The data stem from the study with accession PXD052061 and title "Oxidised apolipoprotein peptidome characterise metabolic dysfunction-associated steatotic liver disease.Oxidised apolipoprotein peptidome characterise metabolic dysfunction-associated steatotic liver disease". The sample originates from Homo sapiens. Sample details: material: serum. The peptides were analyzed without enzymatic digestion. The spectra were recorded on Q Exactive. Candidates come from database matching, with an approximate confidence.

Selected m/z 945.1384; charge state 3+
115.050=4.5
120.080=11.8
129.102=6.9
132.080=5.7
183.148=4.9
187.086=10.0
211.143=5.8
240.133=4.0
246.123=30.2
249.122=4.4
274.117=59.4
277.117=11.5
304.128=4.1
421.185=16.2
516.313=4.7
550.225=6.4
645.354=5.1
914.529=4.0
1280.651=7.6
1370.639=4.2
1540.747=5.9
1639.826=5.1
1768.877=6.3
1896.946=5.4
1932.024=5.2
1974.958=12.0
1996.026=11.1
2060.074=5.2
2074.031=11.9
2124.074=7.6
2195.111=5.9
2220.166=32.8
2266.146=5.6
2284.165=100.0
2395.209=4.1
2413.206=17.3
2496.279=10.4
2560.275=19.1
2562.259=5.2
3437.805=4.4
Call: SWFEPLVEDM(ox)QRQWAGLVEKVQAA
Probability correct: 0.90
PTMs: oxidation on M10
Molecular formula: C128H193N33O38S
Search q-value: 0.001
Source protein: Apolipoprotein E (APOE, P02649)
Measured neutral mass: 2832.393 Da
Explained peaks:
115.050=4.5 <n/a>
120.080=11.8 <Imm-F>
129.102=6.9 <n/a>
132.080=5.7 <n/a>
183.148=4.9 <int PL-28>
187.086=10.0 <n/a>
211.143=5.8 <int PL>
240.133=4.0 <n/a>
246.123=30.2 <a2>
249.122=4.4 <int FE-28>
274.117=59.4 <b2>
277.117=11.5 <int FE>
304.128=4.1 <n/a>
421.185=16.2 <b3>
516.313=4.7 <y5>
550.225=6.4 <b4>
645.354=5.1 <y6>
914.529=4.0 <y9>
1280.651=7.6 <y22^2>
1370.639=4.2 <n/a>
1540.747=5.9 <n/a>
1639.826=5.1 <n/a>
1768.877=6.3 <n/a>
1896.946=5.4 <n/a>
1932.024=5.2 <n/a>
1974.958=12.0 <y17>
1996.026=11.1 <n/a>
2060.074=5.2 <n/a>
2074.031=11.9 <y18>
2124.074=7.6 <n/a>
2195.111=5.9 <n/a>
2220.166=32.8 <y20-64>
2266.146=5.6 <y20-18>
2284.165=100.0 <y20>
2395.209=4.1 <y21-18>
2413.206=17.3 <y21>
2496.279=10.4 <y22-64>
2560.275=19.1 <y22>
2562.259=5.2 <n/a>
3437.805=4.4 <n/a>